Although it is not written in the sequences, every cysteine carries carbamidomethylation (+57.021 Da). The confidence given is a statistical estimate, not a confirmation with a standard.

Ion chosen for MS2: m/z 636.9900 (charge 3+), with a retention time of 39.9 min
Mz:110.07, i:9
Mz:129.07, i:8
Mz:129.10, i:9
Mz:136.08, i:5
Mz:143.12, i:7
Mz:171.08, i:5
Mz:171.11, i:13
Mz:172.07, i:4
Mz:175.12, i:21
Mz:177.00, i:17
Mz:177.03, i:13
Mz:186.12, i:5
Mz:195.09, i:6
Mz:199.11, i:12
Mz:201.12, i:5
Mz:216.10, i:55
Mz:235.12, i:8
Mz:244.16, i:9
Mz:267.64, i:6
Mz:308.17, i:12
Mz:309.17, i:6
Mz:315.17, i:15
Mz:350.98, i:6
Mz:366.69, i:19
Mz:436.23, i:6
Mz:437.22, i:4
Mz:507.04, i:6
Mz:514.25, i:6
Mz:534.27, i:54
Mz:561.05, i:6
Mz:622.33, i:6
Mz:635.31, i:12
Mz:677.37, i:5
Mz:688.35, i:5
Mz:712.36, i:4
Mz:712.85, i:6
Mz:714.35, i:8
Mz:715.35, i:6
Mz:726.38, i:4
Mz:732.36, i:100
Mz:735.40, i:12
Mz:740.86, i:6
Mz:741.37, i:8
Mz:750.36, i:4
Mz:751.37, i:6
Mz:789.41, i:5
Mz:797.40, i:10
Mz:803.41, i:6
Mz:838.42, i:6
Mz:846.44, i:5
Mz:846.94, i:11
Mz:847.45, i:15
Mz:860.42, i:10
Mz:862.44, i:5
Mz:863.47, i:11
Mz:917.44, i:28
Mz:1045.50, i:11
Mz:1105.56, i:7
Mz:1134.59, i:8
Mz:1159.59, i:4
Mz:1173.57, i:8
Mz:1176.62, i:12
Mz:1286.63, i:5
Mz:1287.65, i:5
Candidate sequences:
* TNVLGHLQQGGAPTPFDR via the M+1 peak (probable)
Formula: C83H130N26O26 | Calculated mass: 1906.9650 Da | Protein's organism: Homo sapiens | Precursor neutral mass: 1907.948 Da (M+1 peak) | Stretches of unproven order: T1-N2, F16-D17
Ions assigned: 732.36 y6; 216.10 b2; 534.27 y4; 917.44 y9; 175.12 y1; 366.69 y6 2+; 315.17 b3; 847.45 y16 2+ M+1; 171.11 int(LG); 635.31 y5; 199.11 int(PT); 308.17 int(LGH); 1176.62 b12; 1045.50 y10; 846.94 y16 2+; 863.47 b8; 860.42 y8; 797.40 y15 2+; 110.07 immonium H; 1173.57 y11; 714.35 y6-H2O; 129.07 int(GA); 143.12 int(LG-CO); 1105.56 b11; 514.25 y10-H2O 2+; 622.33 b6; 803.41 y7; 195.09 int(GH); 838.42 y16-NH3 2+; 740.86 y14 2+; 267.64 y4 2+; 715.35 y6-NH3; 436.23 int(GHLQ); 712.85 y13 2+ M+1; 1286.63 y12; 846.44 b8-NH3; 437.22 y3; 1159.59 b12-NH3; 712.36 y13 2+

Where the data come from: Origin (species): Homo sapiens. Peptides were produced with trypsin as the protease. The experiment used HCD for fragmentation.